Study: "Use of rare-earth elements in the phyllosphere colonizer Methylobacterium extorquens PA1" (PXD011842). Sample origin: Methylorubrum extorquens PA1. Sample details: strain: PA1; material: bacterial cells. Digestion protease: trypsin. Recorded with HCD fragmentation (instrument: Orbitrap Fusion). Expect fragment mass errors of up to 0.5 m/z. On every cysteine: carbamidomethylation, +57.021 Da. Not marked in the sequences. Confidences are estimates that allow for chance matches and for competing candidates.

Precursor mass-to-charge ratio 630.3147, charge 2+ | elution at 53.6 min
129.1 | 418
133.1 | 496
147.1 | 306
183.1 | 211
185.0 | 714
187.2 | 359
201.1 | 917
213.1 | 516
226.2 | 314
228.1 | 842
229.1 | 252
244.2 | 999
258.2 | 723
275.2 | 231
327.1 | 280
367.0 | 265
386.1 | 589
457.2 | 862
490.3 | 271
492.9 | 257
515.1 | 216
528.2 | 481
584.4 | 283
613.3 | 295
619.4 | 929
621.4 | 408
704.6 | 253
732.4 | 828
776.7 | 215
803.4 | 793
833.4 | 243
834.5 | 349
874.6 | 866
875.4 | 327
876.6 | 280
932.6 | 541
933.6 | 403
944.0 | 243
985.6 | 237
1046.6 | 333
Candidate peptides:
1) [Carbamyl]-DVQAAIENGTAK, probable
Modified residues: carbamylation on the N-terminus; Precursor error: -0.4 ppm; Share of listed intensity explained: 48%; Bonds covered: 7 of 11; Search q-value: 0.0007; Stretches of unproven order: D1-V2, N8-A11
Ion assignments: y1-H2O+ at 129.1; y1+ at 147.1; b2+ at 258.2; y7++ at 367.0; b3+ at 386.1; b4+ at 457.2; y5+ at 490.3; y10-H2O++ at 492.9; b5+ at 528.2; a6+ at 613.3; y6+ at 619.4; p-H2O++ at 621.4; y7+ at 732.4; y8+ at 803.4; y9+ at 874.6; y9+ M+1 at 875.4; y10-NH3+ at 985.6